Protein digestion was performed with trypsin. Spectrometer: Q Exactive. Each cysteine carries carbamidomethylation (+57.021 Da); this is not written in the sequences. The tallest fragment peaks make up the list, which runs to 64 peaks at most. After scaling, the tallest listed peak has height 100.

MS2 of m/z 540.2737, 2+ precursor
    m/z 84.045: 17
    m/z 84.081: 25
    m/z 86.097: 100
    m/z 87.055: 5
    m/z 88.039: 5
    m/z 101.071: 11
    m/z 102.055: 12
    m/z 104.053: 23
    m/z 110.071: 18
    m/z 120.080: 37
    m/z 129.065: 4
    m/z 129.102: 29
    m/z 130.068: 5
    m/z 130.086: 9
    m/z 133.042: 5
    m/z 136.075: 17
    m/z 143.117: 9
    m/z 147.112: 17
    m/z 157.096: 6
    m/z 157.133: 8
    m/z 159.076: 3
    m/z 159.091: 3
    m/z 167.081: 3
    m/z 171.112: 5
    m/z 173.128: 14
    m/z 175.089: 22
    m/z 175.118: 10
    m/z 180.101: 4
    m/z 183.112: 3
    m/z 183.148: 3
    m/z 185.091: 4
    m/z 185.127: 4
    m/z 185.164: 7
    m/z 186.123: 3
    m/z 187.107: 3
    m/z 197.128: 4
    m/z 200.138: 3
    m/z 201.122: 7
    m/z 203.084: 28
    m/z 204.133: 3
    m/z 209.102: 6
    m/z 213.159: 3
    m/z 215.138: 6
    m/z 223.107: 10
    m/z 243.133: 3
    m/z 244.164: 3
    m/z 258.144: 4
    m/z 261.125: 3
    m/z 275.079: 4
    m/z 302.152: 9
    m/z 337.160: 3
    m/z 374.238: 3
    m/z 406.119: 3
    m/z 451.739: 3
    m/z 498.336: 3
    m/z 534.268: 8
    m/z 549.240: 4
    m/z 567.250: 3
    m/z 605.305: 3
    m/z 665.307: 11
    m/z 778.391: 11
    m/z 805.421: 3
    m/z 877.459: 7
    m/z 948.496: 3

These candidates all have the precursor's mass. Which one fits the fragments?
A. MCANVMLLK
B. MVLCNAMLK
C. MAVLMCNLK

C - MAVLMCNLK.

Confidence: firm, 99%
Assigned peaks: 84.08 immonium K-NH3, 86.10 immonium L/I, 87.06 immonium N, 104.05 immonium M, 129.10 y1-H2O, 130.09 y1-NH3, 133.04 immonium C(cam), 143.12 internal AV-CO, 147.11 y1, 171.11 internal AV, 175.09 a2, 185.16 internal VL-CO, 203.08 b2, 213.16 internal VL, 275.08 internal CN, 302.15 b3, 374.24 y3, 406.12 internal MCN, 534.27 y4, 665.31 y5, 778.39 y6, 877.46 y7, 948.50 y8